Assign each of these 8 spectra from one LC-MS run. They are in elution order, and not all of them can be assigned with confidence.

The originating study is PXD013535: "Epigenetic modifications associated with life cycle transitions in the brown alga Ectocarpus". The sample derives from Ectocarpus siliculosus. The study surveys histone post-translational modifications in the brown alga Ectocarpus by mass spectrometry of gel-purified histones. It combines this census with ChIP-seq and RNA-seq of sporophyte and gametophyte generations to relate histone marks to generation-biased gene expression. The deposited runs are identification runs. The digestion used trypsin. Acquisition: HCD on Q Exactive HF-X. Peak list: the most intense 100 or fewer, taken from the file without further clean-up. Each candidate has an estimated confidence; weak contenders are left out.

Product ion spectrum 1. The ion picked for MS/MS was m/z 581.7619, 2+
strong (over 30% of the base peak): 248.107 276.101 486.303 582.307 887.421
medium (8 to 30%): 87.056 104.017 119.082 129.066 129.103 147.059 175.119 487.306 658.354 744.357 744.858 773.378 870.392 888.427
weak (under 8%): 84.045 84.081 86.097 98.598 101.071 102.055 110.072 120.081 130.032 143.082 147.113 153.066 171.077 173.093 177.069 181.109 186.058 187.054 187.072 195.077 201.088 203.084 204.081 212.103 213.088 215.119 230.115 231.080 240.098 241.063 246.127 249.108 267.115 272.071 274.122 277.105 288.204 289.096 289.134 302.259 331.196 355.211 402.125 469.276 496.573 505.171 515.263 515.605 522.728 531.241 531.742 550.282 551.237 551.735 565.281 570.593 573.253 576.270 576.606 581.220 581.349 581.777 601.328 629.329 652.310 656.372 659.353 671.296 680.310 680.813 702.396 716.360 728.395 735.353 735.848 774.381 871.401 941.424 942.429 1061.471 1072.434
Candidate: TC[+71.0371]NDGDPTLR (confidence 90%)
Monoisotopic mass: 1161.5084 Da
Residues the ladder does not order: P7-T8
Ions assigned: imm L/I (86.10) | imm N (87.06) | y1 (175.12) | DP internal (213.09) | a2 (248.11) | a2 isotope (249.11) | b2 (276.10) | b2 isotope (277.11) | y2 (288.20) | C[+71.0371]N internal (289.10) | NDGD internal (402.13) | y4-NH3 (469.28) | y4 (486.30) | y4 isotope (487.31) | b4 (505.17) | y9-NH3++ (522.73) | y9++ (531.24) | y9++ isotope (531.74) | precursor-NH3++ (573.25) | y5 (601.33) | y6 (658.35) | y6 isotope (659.35) | y7 (773.38) | y7 isotope (774.38) | y8-NH3 (870.39) | y8-NH3 isotope (871.40) | y8 (887.42) | y8 isotope (888.43) | y9 (1061.47)

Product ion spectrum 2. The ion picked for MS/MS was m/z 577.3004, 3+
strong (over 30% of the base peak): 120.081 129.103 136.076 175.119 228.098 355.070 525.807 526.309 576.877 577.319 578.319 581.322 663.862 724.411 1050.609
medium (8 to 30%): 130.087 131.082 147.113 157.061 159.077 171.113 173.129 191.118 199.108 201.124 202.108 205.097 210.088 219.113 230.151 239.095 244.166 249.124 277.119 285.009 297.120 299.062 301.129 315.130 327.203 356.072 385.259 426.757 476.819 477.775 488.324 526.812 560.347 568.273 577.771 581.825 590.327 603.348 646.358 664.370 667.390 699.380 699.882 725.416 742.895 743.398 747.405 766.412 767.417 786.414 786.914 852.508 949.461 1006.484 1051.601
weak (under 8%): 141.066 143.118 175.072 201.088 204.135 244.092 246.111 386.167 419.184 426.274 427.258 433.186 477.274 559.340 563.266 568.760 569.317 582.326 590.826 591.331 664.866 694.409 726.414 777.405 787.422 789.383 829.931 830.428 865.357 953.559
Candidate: ASSSAFEPTKGPNAPLR (confidence 99%)
Monoisotopic mass: 1728.8795 Da
Residues the ladder does not order: P12-A14, P15-L16
Ions assigned: imm F (120.08) | a2 (131.08) | b2-H2O (141.07) | SS-H2O internal (157.06) | b2 (159.08) | PT-CO internal (171.11) | SS internal (175.07) | y1 (175.12) | AF-CO internal (191.12) | PT internal (199.11) | AF internal (219.11) | b3-H2O (228.10) | TK internal (230.15) | b3 (246.11) | FE-CO internal (249.12) | FE internal (277.12) | b4-H2O (315.13) | PTK internal (327.20) | y3 (385.26) | b5-H2O (386.17) | y8++ (426.76) | y8++ isotope (427.26) | y9++ (477.27) | y9++ isotope (477.78) | y10++ (525.81) | y10++ isotope (526.31) | y10++ 2nd isotope (526.81) | y11-H2O++ (581.32) | y11-H2O++ isotope (581.83) | y11-H2O++ 2nd isotope (582.33) | y11++ (590.33) | y11++ isotope (590.83) | y11++ 2nd isotope (591.33) | y12++ (663.86) | y6 (667.39) | y13++ (699.38) | y13++ isotope (699.88) | y7 (724.41) | y7 isotope (725.42) | y7 2nd isotope (726.41) | y14++ (742.90) | y14++ isotope (743.40) | y15-H2O++ (777.41) | y15++ (786.41) | y15++ isotope (786.91) | y15++ 2nd isotope (787.42) | y16++ (829.93) | y16++ isotope (830.43) | y8 (852.51) | y9 (953.56) | b10 (1006.48) | y10 (1050.61)

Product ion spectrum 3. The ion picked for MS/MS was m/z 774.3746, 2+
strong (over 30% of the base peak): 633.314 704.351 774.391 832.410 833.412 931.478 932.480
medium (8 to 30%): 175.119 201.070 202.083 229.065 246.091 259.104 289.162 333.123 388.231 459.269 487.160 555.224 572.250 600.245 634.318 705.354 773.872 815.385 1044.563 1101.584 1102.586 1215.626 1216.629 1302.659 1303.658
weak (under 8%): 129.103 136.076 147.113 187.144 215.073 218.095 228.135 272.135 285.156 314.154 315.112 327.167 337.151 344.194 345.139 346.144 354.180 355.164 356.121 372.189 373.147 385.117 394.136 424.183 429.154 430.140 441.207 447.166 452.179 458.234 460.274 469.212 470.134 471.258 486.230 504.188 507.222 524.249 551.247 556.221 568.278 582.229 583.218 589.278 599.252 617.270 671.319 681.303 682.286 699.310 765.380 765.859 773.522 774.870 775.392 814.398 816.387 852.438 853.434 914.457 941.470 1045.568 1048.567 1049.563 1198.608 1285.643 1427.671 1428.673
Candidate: MNSNGLVQAC[+71.0371]AVNR (confidence 90%)
Monoisotopic mass: 1546.7344 Da
Residues the ladder does not order: M1-N2
Ions assigned: y1 (175.12) | NS internal (202.08) | a2 (218.10) | VQ internal (228.14) | b2-NH3 (229.07) | b2 (246.09) | SNG internal (259.10) | y2-NH3 (272.14) | NGL internal (285.16) | y2 (289.16) | b3-H2O (315.11) | b3 (333.12) | SNGL internal (372.19) | NSNG internal (373.15) | y3 (388.23) | b4-H2O (429.15) | b4-NH3 (430.14) | b4 (447.17) | y4 (459.27) | y4 isotope (460.27) | b5-NH3 (487.16) | b5 (504.19) | a6 (589.28) | b6-NH3 (600.25) | b6 (617.27) | y5 (633.31) | y5 isotope (634.32) | b7-NH3 (699.31) | y6 (704.35) | y6 isotope (705.35) | precursor-NH3++ (765.86) | y7-NH3 (815.39) | y7-NH3 isotope (816.39) | y7 (832.41) | y7 isotope (833.41) | y8-NH3 (914.46) | y8 (931.48) | y8 isotope (932.48) | y9 (1044.56) | y9 isotope (1045.57) | y10 (1101.58) | y10 isotope (1102.59) | y11-NH3 (1198.61) | y11 (1215.63) | y11 isotope (1216.63) | y12-NH3 (1285.64) | y12 (1302.66) | y12 isotope (1303.66)

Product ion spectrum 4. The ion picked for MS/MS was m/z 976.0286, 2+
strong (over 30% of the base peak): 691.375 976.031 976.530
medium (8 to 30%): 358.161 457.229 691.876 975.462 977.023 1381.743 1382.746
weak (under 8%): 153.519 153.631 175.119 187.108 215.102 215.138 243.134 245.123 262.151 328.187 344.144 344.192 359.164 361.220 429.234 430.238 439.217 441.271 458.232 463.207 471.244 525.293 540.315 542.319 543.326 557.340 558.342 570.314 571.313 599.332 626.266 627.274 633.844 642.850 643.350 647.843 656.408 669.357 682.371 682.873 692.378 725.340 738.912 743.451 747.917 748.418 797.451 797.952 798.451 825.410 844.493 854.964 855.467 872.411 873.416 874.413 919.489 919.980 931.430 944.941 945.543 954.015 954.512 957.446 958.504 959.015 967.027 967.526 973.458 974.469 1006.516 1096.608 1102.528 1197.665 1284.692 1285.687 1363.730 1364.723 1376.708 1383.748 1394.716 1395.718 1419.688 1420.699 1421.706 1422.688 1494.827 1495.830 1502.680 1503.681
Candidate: not identified

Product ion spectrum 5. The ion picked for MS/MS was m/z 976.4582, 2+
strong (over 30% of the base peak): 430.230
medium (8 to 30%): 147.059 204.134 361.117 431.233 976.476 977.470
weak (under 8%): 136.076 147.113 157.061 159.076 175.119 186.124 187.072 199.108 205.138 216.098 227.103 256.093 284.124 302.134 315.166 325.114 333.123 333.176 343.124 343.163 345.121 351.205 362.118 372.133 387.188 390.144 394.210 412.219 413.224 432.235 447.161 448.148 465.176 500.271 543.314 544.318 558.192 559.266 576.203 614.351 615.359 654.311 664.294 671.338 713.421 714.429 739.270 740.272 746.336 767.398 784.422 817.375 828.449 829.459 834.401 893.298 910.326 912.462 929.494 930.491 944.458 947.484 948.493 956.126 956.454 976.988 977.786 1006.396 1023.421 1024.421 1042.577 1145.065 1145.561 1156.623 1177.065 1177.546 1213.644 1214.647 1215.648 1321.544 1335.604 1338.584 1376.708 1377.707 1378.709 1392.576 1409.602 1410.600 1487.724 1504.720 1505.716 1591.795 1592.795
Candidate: DAC[+71.0371]SQYGNITDVAIPEGK (confidence 90%)
Monoisotopic mass: 1950.8993 Da
Residues the ladder does not order: D1-A2
Ions assigned: imm Y (136.08) | y1 (147.11) | a2 (159.08) | y2-H2O (186.12) | b2 (187.07) | PE-CO internal (199.11) | y2 (204.13) | y2 isotope (205.14) | SQ internal (216.10) | PE internal (227.10) | PEG internal (284.12) | y3-H2O (315.17) | a3 (333.12) | y3 (333.18) | b3 (361.12) | b3 isotope (362.12) | C[+71.0371]SQ-H2O internal (372.13) | TDVA internal (387.19) | C[+71.0371]SQ internal (390.14) | y4-H2O (412.22) | y4-H2O isotope (413.22) | y4 (430.23) | y4 isotope (431.23) | y4 2nd isotope (432.24) | b4 (448.15) | y5 (543.31) | y5 isotope (544.32) | b5 (576.20) | y6 (614.35) | y6 isotope (615.36) | y7 (713.42) | y7 isotope (714.43) | b6 (739.27) | b6 isotope (740.27) | y8 (828.45) | y8 isotope (829.46) | y9-NH3 (912.46) | y9 (929.49) | y9 isotope (930.49) | b9-NH3 (1006.40) | b9 (1023.42) | b9 isotope (1024.42) | y10 (1042.58) | y11 (1156.62) | y12 (1213.64) | y12 isotope (1214.65) | y12 2nd isotope (1215.65) | b12-NH3 (1321.54) | y13 (1376.71) | y13 isotope (1377.71) | y13 2nd isotope (1378.71) | b13-NH3 (1392.58) | b13 (1409.60) | b13 isotope (1410.60) | y15 (1591.80) | y15 isotope (1592.80)

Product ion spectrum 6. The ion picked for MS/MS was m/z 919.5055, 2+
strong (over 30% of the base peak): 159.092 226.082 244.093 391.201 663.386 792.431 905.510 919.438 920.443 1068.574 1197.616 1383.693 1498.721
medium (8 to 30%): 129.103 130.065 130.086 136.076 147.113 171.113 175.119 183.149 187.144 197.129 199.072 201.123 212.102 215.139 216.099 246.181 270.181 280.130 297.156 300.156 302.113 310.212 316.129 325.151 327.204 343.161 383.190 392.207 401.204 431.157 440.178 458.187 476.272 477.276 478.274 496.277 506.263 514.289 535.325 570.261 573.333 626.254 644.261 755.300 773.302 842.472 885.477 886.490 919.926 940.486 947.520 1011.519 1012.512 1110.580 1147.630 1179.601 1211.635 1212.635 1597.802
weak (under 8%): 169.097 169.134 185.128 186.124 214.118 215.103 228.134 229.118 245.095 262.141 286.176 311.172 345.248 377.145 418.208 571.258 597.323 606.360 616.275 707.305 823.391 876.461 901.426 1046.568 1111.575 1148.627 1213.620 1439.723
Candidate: no confident match

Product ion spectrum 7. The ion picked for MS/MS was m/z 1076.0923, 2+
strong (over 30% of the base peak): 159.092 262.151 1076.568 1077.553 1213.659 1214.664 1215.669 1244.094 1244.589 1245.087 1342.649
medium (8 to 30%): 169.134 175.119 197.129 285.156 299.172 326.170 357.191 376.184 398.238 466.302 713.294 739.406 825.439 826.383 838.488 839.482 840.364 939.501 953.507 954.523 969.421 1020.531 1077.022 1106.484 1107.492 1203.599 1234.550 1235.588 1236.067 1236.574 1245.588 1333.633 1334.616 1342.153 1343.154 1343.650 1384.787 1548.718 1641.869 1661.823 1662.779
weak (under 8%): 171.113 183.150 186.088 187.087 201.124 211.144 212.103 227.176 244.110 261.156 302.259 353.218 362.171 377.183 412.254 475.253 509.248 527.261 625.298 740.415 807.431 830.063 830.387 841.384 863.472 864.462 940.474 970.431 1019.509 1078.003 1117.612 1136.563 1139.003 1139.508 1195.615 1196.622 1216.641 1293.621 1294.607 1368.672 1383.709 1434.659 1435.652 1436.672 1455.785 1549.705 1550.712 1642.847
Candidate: VGQLLGEAGLPPGVFQIVN[+0.9840]GGK (confidence 75%); else another sequence or form (confidence 25%)
Ions assigned: y3 (261.16) | b3 (285.16) | y4 (376.18) | b4 (398.24) | y5 (475.25) | b9-H2O (807.43) | b9 (825.44) | y8 (863.47) | y12 (1213.66)

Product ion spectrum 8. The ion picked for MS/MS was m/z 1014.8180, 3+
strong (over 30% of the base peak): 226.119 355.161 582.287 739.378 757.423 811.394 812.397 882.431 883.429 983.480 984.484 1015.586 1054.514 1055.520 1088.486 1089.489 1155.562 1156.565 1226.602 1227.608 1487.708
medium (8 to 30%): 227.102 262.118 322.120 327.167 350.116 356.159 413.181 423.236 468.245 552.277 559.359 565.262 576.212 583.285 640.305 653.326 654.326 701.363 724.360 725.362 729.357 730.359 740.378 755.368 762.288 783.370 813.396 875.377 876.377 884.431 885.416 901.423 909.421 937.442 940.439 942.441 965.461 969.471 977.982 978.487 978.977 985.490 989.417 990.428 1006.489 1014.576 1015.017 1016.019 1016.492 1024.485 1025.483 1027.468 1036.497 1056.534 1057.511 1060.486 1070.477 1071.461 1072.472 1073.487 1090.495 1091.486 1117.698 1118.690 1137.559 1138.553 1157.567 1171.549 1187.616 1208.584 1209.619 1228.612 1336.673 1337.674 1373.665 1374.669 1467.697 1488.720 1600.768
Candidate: M[+15.9949]W[+15.9949]PEWLNVPQELNFATATASATETFR (confidence 75%); else another sequence or form (confidence 25%)
Ions assigned: PQ internal (226.12) | PE internal (227.10) | NF internal (262.12) | a2 (322.12) | y5++ (327.17) | b2 (350.12) | PQE internal (355.16) | PEW internal (413.18) | y3 (423.24) | PQEL internal (468.25) | y4 (552.28) | b4 (576.21) | PQELN internal (582.29) | PQELN internal isotope (583.29) | PEWLN internal (640.31) | y5 (653.33) | y5 isotope (654.33) | y6 (724.36) | y6 isotope (725.36) | PQELNF internal (729.36) | PQELNF internal isotope (730.36) | PEWLNV internal (739.38) | PEWLNV internal isotope (740.38) | b5 (762.29) | y7 (811.39) | y7 isotope (812.40) | y7 2nd isotope (813.40) | b6 (875.38) | b6 isotope (876.38) | y8 (882.43) | y8 isotope (883.43) | y8 2nd isotope (884.43) | y9-H2O (965.46) | y18-NH3++ (969.47) | y18++ (977.98) | y18++ isotope (978.49) | y9 (983.48) | y9 isotope (984.48) | y9 2nd isotope (985.49) | b7 (989.42) | b7 isotope (990.43) | b8-CH4SO (1024.49) | b8-CH4SO isotope (1025.48) | y10-H2O (1036.50) | y10 (1054.51) | y10 isotope (1055.52) | a8 (1060.49) | b8-H2O (1070.48) | b8-NH3 (1071.46) | b8-NH3 isotope (1072.47) | b8 (1088.49) | b8 isotope (1089.49) | b8 2nd isotope (1090.50) | y11-H2O (1137.56) | y11-H2O isotope (1138.55) | y11 (1155.56) | y11 isotope (1156.57) | y11 2nd isotope (1157.57) | y12-H2O (1208.58) | y12 (1226.60) | y12 isotope (1227.61) | y12 2nd isotope (1228.61) | y13 (1373.67) | y13 isotope (1374.67) | y14 (1487.71) | y14 isotope (1488.72)